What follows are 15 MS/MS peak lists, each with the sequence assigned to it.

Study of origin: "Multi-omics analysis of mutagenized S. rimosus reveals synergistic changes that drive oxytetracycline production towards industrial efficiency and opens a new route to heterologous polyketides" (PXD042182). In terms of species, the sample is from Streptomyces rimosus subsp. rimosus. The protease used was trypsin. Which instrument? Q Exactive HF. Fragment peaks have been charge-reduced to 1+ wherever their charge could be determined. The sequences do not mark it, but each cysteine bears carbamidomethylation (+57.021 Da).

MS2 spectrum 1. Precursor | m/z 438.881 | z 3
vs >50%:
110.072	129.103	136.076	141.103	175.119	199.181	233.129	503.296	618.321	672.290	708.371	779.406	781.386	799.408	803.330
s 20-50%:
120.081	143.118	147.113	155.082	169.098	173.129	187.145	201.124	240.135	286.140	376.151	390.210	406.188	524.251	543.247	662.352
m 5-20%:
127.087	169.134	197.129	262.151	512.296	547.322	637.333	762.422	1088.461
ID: LIGDLMEHCAR
Certainty: secure
Close rivals: none
Elemental formula: C54H91N17O17S2 | Monoisotopic mass: 1313.6220 Da | Intensity explained: 27% | Protein match: Methylmalonyl-CoA mutase (scpA2, A0ABY3YYR0) | Position in protein: 211-221 | Measured neutral mass: 1313.621 Da
Peak labels:
| m/z | ion |
|---|---|
| 110.072 | immonium H |
| 175.119 | y1 |
| 199.181 | a2 |
| 803.330 | y6 |
| 672.290 | y5 |
| 543.247 | y4 |
| 286.140 | internal IGD |
| 406.188 | y3 |
| 1088.461 | y9 |

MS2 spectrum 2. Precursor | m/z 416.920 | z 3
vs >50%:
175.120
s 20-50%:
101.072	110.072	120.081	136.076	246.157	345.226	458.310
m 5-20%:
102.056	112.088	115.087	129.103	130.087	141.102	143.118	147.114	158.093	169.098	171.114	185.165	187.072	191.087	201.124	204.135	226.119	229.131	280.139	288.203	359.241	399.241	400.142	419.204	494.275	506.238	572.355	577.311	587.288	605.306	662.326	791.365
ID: AAHITPTVVALR
Certainty: secure
Close rivals: none
Elemental formula: C56H97N17O15 | Monoisotopic mass: 1247.7350 Da | Intensity explained: 36% | Protein match: Glutamyl-tRNA reductase (hemA2, A0ABY3Z592) | Position in protein: 373-384 | Measured neutral mass: 1247.738 Da
Peak labels:
| m/z | ion |
|---|---|
| 175.120 | y1 |
| 458.310 | y4 |
| 110.072 | immonium H |
| 359.241 | y3 |
| 115.087 | a2 |
| 158.093 | y1-NH3 |
| 288.203 | y2 |
| 494.275 | b5 |
| 280.139 | b3 |
| 112.088 | immonium R-NH3 |

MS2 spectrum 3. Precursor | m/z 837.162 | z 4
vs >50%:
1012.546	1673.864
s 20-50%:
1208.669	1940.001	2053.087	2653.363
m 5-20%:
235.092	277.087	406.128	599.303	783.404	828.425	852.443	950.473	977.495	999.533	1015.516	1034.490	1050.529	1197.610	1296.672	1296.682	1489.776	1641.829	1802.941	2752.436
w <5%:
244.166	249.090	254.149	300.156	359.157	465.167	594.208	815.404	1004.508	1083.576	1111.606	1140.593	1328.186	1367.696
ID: STM(ox)EEVGDSDLILHVVDGSHPVPEEQLAAVR
Certainty: probable
Close rivals: none
Elemental formula: C142H229N39O52S | Monoisotopic mass: 3344.6195 Da | Intensity explained: 56% | Protein match: GTPase HflX (hflX, A0ABY3YWY9) | Position in protein: 346-376 | Measured neutral mass: 3344.619 Da
Peak labels:
| m/z | ion |
|---|---|
| 1012.546 | y9 |
| 1208.669 | y11 |
| 1940.001 | y18 |
| 2653.363 | y25 |
| 2053.087 | y19 |
| 2752.436 | y26 |
| 1802.941 | y17 |
| 1489.776 | y14 |
| 277.087 | internal M(ox)E |
| 852.443 | y16++ |
| 406.128 | internal M(ox)EE |
| 1083.576 | y20++ |
| 594.208 | b5 |
| 359.157 | internal VGDS |
| 1111.606 | y10 |
| 249.090 | internal TM(ox) |
| 815.404 | y30++++ |
| 465.167 | b4 |

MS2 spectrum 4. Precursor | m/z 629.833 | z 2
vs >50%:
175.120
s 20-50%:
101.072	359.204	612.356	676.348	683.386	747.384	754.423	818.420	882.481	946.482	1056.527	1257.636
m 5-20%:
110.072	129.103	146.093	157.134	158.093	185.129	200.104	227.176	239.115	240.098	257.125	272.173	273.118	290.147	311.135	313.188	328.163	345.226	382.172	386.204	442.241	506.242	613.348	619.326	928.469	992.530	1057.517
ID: LAQQAAGLM(ox)PSR
Certainty: secure
Close rivals: none
Elemental formula: C52H91N17O17S | Monoisotopic mass: 1257.6500 Da | Intensity explained: 71% | Protein match: Formaldehyde dismutase (fdm1, A0ABY3YVS7) | Position in protein: 270-281 | Measured neutral mass: 1257.651 Da
Peak labels:
| m/z | ion |
|---|---|
| 175.120 | y1 |
| 101.072 | immonium Q |
| 754.423 | y8-CH4SO |
| 747.384 | y7 |
| 818.420 | y8 |
| 683.386 | y7-CH4SO |
| 359.204 | y3 |
| 882.481 | y9-CH4SO |
| 676.348 | y6 |
| 1056.527 | y10-H2O |
| 946.482 | y9 |
| 157.134 | a2 |
| 185.129 | b2 |
| 313.188 | b3 |
| 200.104 | internal AQ |
| 506.242 | y4 |
| 257.125 | internal QQ |
| 158.093 | y1-NH3 |
| 328.163 | internal AQQ |
| 928.469 | y9-H2O |
| 1057.517 | y10-NH3 |
| 442.241 | y4-CH4SO |
| 619.326 | y5 |

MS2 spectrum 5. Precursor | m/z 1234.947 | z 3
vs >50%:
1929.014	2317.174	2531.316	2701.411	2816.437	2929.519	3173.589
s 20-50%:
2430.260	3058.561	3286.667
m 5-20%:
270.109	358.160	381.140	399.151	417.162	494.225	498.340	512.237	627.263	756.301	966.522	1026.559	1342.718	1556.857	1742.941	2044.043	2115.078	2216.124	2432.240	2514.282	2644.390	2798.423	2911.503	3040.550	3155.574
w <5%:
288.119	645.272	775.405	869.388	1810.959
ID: EGTELDELDGLTITTADWWFNLRPSNTEPLLR
Certainty: secure
Close rivals: none
Elemental formula: C165H252N42O55 | Monoisotopic mass: 3701.8213 Da | Intensity explained: 94% | Protein match: Phosphomannomutase/phosphoglucomutase (algC, A0ABY3Z534) | Position in protein: 397-428 | Measured neutral mass: 3701.819 Da
Peak labels:
| m/z | ion |
|---|---|
| 2701.411 | y23 |
| 2816.437 | y24 |
| 1929.014 | y15 |
| 3173.589 | y27 |
| 2317.174 | y19 |
| 2531.316 | y21 |
| 2929.519 | y25 |
| 3058.561 | y26 |
| 2430.260 | y20 |
| 3286.667 | y28 |
| 2216.124 | y18 |
| 2644.390 | y22 |
| 498.340 | y4 |
| 399.151 | b4-H2O |
| 2798.423 | y24-H2O |
| 1026.559 | y9 |
| 3040.550 | y26-H2O |
| 2115.078 | y17 |
| 3155.574 | y27-H2O |
| 627.263 | b6-H2O |
| 512.237 | b5-H2O |
| 756.301 | b7-H2O |
| 270.109 | b3-H2O |
| 1742.941 | y14 |
| 2044.043 | y16 |
| 2514.282 | y21-NH3 |
| 417.162 | b4 |
| 358.160 | internal ELD |
| 2911.503 | y25-H2O |
| 1556.857 | y13 |
| 645.272 | b6 |
| 288.119 | b3 |
| 869.388 | b8-H2O |

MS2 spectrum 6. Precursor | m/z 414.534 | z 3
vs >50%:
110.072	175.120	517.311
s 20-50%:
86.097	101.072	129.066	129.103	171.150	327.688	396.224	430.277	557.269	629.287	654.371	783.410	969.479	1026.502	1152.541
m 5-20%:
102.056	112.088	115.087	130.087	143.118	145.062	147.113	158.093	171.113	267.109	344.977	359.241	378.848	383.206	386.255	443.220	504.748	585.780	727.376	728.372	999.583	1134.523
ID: AGSGGEEHSAALR
Certainty: secure
Close rivals: none
Elemental formula: C49H80N18O20 | Monoisotopic mass: 1240.5796 Da | Intensity explained: 70% | Protein match: NADH-quinone oxidoreductase subunit M (nuoM, A0ABY3Z3H5) | Position in protein: 170-182 | Measured neutral mass: 1240.580 Da
Peak labels:
| m/z | ion |
|---|---|
| 110.072 | immonium H |
| 175.120 | y1 |
| 517.311 | y5 |
| 1026.502 | y10 |
| 654.371 | y6 |
| 129.066 | b2 |
| 557.269 | y11++ |
| 969.479 | y9 |
| 1152.541 | y12-H2O |
| 86.097 | immonium L/I |
| 783.410 | y7 |
| 101.072 | a2 |
| 430.277 | y4 |
| 327.688 | y6++ |
| 267.109 | internal EH |
| 383.206 | y7-H2O++ |
| 145.062 | internal GS |
| 504.748 | y10-H2O++ |
| 112.088 | immonium R-NH3 |
| 359.241 | y3 |
| 158.093 | y1-NH3 |
| 102.056 | immonium E |
| 585.780 | y12++ |

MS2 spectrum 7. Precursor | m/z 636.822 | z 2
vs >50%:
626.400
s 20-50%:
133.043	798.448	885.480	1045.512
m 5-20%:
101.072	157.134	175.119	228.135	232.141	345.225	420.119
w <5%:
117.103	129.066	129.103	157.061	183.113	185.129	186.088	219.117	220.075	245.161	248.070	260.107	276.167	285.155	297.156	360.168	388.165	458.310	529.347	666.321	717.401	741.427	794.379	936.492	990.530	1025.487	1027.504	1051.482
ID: AGVCSGDPALIGR
Certainty: secure
Close rivals: none
Elemental formula: C52H89N17O18S | Monoisotopic mass: 1271.6292 Da | Intensity explained: 85% | Protein match: LL-diaminopimelate aminotransferase (dapL1, A0ABY3YSN7) | Position in protein: 228-240 | Measured neutral mass: 1271.629 Da
Peak labels:
| m/z | ion |
|---|---|
| 626.400 | y6 |
| 885.480 | y9 |
| 1045.512 | y10 |
| 133.043 | immonium C(cam) |
| 798.448 | y8 |
| 232.141 | y2 |
| 420.119 | internal CSGD |
| 228.135 | b3 |
| 157.134 | internal AL-CO |
| 345.225 | y3 |
| 175.119 | y1 |
| 101.072 | a2 |
| 741.427 | y7 |
| 248.070 | internal CS |
| 185.129 | internal AL |
| 220.075 | internal CS-CO |
| 1027.504 | y10-H2O |
| 458.310 | y4 |
| 129.066 | b2 |
| 260.107 | internal VC |
| 388.165 | b4 |
| 529.347 | y5 |
| 360.168 | a4 |

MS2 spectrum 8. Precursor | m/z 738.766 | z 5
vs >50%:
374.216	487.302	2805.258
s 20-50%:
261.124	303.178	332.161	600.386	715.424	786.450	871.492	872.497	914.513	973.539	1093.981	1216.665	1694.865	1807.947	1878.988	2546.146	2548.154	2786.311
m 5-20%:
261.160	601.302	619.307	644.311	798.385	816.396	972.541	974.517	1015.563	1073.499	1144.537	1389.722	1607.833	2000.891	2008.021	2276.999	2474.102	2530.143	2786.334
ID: TALPYASTVPGVMHACGHDVHVTCLTGAADLLAAGR
Certainty: probable
Close rivals: none
Elemental formula: C158H253N47O49S3 | Monoisotopic mass: 3688.7912 Da | Intensity explained: 37% | Protein match: Hydrolase YxeP (yxeP3, A0ABY3Z4G2) | Position in protein: 91-126 | Measured neutral mass: 3688.794 Da
Peak labels:
| m/z | ion |
|---|---|
| 374.216 | y4 |
| 487.302 | y5 |
| 303.178 | y3 |
| 600.386 | y6 |
| 715.424 | y7 |
| 914.513 | y10 |
| 786.450 | y8 |
| 332.161 | internal PYA |
| 1607.833 | y16-H2O |
| 2786.334 | y27 |
| 1015.563 | y11 |
| 1389.722 | y14 |

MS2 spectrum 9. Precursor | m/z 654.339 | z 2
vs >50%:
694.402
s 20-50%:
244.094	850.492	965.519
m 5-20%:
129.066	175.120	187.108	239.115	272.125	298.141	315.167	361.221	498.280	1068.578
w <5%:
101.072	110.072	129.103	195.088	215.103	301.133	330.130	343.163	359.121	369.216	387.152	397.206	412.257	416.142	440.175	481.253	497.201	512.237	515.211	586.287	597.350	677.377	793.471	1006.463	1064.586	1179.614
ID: GADVDGVPVHSVR
Certainty: secure
Close rivals: none
Elemental formula: C55H90N18O19 | Monoisotopic mass: 1306.6630 Da | Intensity explained: 87% | Protein match: 4-hydroxy-tetrahydrodipicolinate reductase (dapB, A0ABY3YY15) | Position in protein: 179-191 | Measured neutral mass: 1306.663 Da
Peak labels:
| m/z | ion |
|---|---|
| 694.402 | y6 |
| 965.519 | y9 |
| 244.094 | b3 |
| 850.492 | y8 |
| 129.066 | b2 |
| 187.108 | internal SV |
| 315.167 | a4 |
| 498.280 | y4 |
| 175.120 | y1 |
| 361.221 | y3 |
| 272.125 | internal VDG |
| 515.211 | b6 |
| 215.103 | internal DV |
| 793.471 | y7 |
| 677.377 | y6-NH3 |
| 1064.586 | y10 |
| 110.072 | immonium H |
| 101.072 | a2 |
| 387.152 | internal DVDG |
| 343.163 | b4 |
| 497.201 | b6-H2O |
| 597.350 | y5 |
| 1179.614 | y11 |
| 330.130 | internal DVD |
| 440.175 | b5-H2O |
| 481.253 | y4-NH3 |

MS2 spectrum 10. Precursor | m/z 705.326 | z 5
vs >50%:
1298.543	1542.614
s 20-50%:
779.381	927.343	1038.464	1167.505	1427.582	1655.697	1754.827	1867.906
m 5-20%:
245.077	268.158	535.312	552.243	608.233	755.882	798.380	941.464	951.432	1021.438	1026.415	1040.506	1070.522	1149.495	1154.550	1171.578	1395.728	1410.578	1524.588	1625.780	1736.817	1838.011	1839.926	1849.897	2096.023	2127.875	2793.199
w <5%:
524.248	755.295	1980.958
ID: LDDAHFVELNKLDDELLDEMESGDEDGFRR
Certainty: secure
Close rivals: none
Elemental formula: C149H228N40O57S | Monoisotopic mass: 3521.5893 Da | Intensity explained: 85% | Protein match: PspA-associated domain-containing protein (SRIMR7_30190, A0ABY3Z912) | Position in protein: 13-42 | Measured neutral mass: 3521.594 Da
Peak labels:
| m/z | ion |
|---|---|
| 1542.614 | y13 |
| 1298.543 | y11 |
| 1167.505 | y10 |
| 1038.464 | y9 |
| 1427.582 | y12 |
| 1655.697 | y14 |
| 1754.827 | b15 |
| 1867.906 | b16 |
| 779.381 | y6 |
| 798.380 | b7 |
| 1154.550 | b10 |
| 1625.780 | b14 |
| 1839.926 | a16 |
| 1040.506 | b9 |
| 1149.495 | y10-H2O |
| 535.312 | y4 |
| 951.432 | y8 |
| 2096.023 | b18 |
| 245.077 | internal DE |
| 1736.817 | b15-H2O |
| 268.158 | y4++ |
| 1849.897 | b16-H2O |
| 552.243 | b5 |
| 755.882 | b13++ |
| 2127.875 | y18 |
| 1021.438 | y9-NH3 |
| 1395.728 | b12 |
| 524.248 | a5 |

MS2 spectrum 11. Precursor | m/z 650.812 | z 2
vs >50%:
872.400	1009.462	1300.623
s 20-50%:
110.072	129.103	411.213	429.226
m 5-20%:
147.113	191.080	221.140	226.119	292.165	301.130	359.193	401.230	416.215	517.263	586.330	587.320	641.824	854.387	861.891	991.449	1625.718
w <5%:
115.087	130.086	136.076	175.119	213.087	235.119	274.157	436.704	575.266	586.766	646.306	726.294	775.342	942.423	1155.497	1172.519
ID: KYHPEETGPDK
Certainty: secure
Close rivals: none
Elemental formula: C57H85N15O20 | Monoisotopic mass: 1299.6095 Da | Intensity explained: 86% | Protein match: Disulfide bond formation protein D (bdbD2, A0ABY3Z9U1) | Position in protein: 181-191 | Measured neutral mass: 1299.609 Da
Peak labels:
| m/z | ion |
|---|---|
| 872.400 | y8 |
| 1300.623 | precursor |
| 1009.462 | y9 |
| 429.226 | b3 |
| 129.103 | y1-H2O |
| 110.072 | immonium H |
| 411.213 | b3-H2O |
| 301.130 | internal YH |
| 991.449 | y9-H2O |
| 517.263 | y5 |
| 416.215 | y4 |
| 147.113 | y1 |
| 292.165 | b2 |
| 401.230 | a3 |
| 359.193 | y3 |
| 854.387 | y8-H2O |
| 775.342 | y7 |
| 1172.519 | y10 |
| 130.086 | y1-NH3 |
| 646.306 | y6 |
| 235.119 | internal HP |
| 436.704 | y8++ |
| 1155.497 | y10-NH3 |
| 136.076 | immonium Y |
| 586.766 | y10++ |
| 213.087 | internal PD |
| 274.157 | b2-H2O |

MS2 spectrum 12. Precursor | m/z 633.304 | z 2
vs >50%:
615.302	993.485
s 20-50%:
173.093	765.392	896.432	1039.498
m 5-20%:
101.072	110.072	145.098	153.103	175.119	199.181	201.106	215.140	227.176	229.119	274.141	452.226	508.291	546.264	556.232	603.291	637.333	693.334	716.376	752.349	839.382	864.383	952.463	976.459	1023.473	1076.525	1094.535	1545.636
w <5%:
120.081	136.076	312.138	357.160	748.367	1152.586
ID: IEGCLFGQGER
Certainty: probable
Close rivals: none
Elemental formula: C53H84N16O18S | Monoisotopic mass: 1264.5870 Da | Intensity explained: 10% | Protein match: 2-isopropylmalate synthase (leuA3, A0ABY3Z7C7) | Position in protein: 295-305 | Measured neutral mass: 1264.593 Da
Peak labels:
| m/z | ion |
|---|---|
| 175.119 | y1 |
| 1023.473 | y9 |
| 215.140 | a2 |
| 546.264 | y5 |
| 693.334 | y6 |
| 101.072 | immonium Q |
| 120.081 | immonium F |

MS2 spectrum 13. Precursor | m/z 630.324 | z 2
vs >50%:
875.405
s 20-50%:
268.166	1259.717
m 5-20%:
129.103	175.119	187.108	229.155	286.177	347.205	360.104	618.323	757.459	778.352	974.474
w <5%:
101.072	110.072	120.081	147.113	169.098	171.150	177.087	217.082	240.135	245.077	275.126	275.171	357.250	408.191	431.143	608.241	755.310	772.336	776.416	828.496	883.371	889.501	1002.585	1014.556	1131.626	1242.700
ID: VSVVPCGVDTAR
Certainty: secure
Close rivals: none
Elemental formula: C52H90N16O18S | Monoisotopic mass: 1258.6340 Da | Intensity explained: 57% | Protein match: D-inositol 3-phosphate glycosyltransferase (mshA1, A0ABY3YWS4) | Position in protein: 196-207 | Measured neutral mass: 1258.633 Da
Peak labels:
| m/z | ion |
|---|---|
| 875.405 | y8 |
| 268.166 | b3-H2O |
| 286.177 | b3 |
| 974.474 | y9 |
| 187.108 | b2 |
| 618.323 | y6 |
| 778.352 | y7 |
| 347.205 | y3 |
| 175.119 | y1 |
| 217.082 | internal DT |
| 169.098 | b2-H2O |

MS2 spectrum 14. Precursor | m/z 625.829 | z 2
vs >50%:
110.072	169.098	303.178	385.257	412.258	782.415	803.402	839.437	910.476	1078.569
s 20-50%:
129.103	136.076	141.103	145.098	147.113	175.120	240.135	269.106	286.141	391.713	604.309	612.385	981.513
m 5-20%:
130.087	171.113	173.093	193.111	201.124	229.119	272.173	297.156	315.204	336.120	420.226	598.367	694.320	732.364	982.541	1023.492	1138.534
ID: TAPAAGPGQDPLR
Certainty: secure
Close rivals: none
Elemental formula: C53H87N17O18 | Monoisotopic mass: 1249.6415 Da | Intensity explained: 54% | Protein match: Glycine betaine transport ATP-binding protein OpuAA (opuAA3, A0ABY3ZD69) | Position in protein: 262-274 | Measured neutral mass: 1249.643 Da
Peak labels:
| m/z | ion |
|---|---|
| 1078.569 | y11 |
| 839.437 | y8 |
| 910.476 | y9 |
| 385.257 | y3 |
| 169.098 | internal AP |
| 782.415 | y7 |
| 240.135 | internal APA |
| 141.103 | internal AP-CO |
| 175.120 | y1 |
| 981.513 | y10 |
| 145.098 | a2 |
| 391.713 | y7++ |
| 297.156 | internal PAAG |
| 420.226 | y8++ |
| 173.093 | b2 |

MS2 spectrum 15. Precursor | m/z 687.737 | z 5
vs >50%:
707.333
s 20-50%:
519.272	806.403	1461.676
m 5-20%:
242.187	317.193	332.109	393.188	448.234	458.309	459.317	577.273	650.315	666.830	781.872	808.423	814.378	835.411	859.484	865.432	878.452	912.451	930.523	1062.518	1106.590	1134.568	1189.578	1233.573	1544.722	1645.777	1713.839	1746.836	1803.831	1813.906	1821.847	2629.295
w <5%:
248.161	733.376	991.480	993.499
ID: TPGHPEYGHTVGVETTTGPLGQGVANAVGMAMAAR
Certainty: probable
Close rivals: none
Elemental formula: C146H232N44O48S2 | Monoisotopic mass: 3433.6507 Da | Intensity explained: 67% | Protein match: Transketolase (tkt, A0ABY3Z9W4) | Position in protein: 109-143 | Measured neutral mass: 3433.649 Da
Peak labels:
| m/z | ion |
|---|---|
| 707.333 | y7 |
| 1461.676 | b14 |
| 519.272 | y5 |
| 806.403 | y8 |
| 1803.831 | b18-H2O |
| 1544.722 | b15-H2O |
| 1821.847 | b18 |
| 1645.777 | b16-H2O |
| 448.234 | y4 |
| 666.830 | b13++ |
| 1233.573 | b12 |
| 650.315 | y6 |
| 393.188 | b4 |
| 2629.295 | b27 |
| 781.872 | b15++ |
| 1746.836 | b17-H2O |
| 1062.518 | y11 |
| 317.193 | y3 |
| 991.480 | y10 |